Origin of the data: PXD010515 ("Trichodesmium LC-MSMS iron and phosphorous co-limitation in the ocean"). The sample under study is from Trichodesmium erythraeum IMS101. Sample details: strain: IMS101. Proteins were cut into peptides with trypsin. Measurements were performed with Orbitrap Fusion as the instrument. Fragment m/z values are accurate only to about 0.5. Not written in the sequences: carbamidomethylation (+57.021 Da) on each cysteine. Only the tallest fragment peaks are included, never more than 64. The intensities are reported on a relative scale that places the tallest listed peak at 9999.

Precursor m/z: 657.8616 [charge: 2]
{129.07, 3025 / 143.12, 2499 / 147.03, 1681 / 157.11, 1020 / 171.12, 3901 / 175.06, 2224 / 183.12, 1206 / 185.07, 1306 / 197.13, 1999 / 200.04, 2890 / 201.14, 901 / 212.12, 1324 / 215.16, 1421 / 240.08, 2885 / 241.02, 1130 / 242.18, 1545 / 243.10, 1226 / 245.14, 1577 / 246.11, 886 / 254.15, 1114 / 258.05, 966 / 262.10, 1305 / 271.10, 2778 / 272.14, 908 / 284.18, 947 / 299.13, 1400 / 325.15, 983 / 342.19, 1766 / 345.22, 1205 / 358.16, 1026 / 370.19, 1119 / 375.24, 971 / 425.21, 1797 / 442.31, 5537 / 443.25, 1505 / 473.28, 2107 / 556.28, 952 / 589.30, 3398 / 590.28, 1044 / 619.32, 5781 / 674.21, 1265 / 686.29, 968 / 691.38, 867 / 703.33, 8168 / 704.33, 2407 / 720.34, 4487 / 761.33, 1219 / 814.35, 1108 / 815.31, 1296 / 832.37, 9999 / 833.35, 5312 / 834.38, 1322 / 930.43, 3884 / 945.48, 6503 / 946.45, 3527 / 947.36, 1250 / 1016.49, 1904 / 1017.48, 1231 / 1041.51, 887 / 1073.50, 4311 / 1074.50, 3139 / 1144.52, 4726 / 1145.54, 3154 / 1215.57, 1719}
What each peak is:
mz,ion
175.06,y1
246.11,y2
345.22,y3
442.31,y4
589.30,y5
703.33,y6
832.37,y7
945.48,y8
473.28,y8^2
1016.49,y9
1073.50,y10
1144.52,y11
1215.57,y12
171.12,b2
242.18,b3
299.13,b4
370.19,b5
157.11,y1-18
425.21,y4-17
686.29,y6-17
814.35,y7-18
815.31,y7-17
143.12,a2
271.10,a4
342.19,a5
1041.51,a11
443.25,y4 M+1
590.28,y5 M+1
704.33,y6 M+1
833.35,y7 M+1
946.45,y8 M+1
1017.48,y9 M+1
1074.50,y10 M+1
1145.54,y11 M+1
Sequence: VAAGALENFPVAR (99%)
Elemental formula: C59H95N17O17
Intensity explained: 65%
Bond coverage: 12 of 12
Protein: RNA methyltransferase, TrmH family, group 3 (Tery_2313, Q112N7)
Observed mass: 1313.709 Da
Order not fixed by the main ion series: none